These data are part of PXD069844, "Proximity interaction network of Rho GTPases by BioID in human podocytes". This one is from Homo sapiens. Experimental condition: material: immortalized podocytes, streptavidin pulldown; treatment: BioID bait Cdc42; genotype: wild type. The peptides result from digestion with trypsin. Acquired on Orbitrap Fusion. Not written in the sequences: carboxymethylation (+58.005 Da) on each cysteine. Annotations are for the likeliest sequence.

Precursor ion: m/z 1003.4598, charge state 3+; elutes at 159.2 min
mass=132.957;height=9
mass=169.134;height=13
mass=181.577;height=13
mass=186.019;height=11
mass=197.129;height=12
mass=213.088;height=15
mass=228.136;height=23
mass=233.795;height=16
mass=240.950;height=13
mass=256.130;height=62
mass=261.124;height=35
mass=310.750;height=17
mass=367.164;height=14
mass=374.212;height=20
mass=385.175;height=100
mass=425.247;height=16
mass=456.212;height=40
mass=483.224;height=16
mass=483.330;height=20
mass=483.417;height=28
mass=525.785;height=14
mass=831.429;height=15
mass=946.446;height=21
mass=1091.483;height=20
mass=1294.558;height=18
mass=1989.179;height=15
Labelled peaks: b3 at 385.175; b2 at 256.130; b4 at 456.212; int(PY) at 261.124; a2 at 228.136; y8 at 946.446; int(PYI) at 374.212; y7 at 831.429; int(PD) at 213.088; b3-H2O at 367.164
Ranking: {"[+27.9949]-NLEAPYIPDVSSPSDTSNFDVDDDVLR": "40%", "something else": "60%"}
Observed mass: 3007.358 Da